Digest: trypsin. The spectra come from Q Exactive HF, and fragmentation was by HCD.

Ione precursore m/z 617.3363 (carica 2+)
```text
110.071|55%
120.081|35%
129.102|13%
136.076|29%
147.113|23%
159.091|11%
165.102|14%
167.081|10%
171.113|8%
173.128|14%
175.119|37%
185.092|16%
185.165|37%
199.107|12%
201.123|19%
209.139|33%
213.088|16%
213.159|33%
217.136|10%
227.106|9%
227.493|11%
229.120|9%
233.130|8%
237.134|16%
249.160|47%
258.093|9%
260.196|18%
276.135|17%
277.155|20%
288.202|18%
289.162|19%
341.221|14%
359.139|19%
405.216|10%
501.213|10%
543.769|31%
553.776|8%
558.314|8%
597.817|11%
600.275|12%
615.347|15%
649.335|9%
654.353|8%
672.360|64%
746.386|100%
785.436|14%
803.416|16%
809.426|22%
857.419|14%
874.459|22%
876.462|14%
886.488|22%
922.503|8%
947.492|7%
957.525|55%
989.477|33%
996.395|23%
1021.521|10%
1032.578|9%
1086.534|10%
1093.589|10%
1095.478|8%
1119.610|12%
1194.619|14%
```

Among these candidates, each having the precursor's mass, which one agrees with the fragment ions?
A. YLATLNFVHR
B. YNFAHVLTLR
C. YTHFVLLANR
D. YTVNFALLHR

YLATLNFVHR, option A. Matching the b and y ions to the spectrum gives 8 for A, 2 for B, 2 for C and 3 for D.

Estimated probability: 95%
Ions assigned: imm. H (110.071), imm. F (120.081), imm. Y (136.076), y1 (175.119), a2 (249.160), b2 (277.155), y4 (558.314), y5 (672.360), y6 (785.436), y7 (886.488), b8 (922.503), y8 (957.525)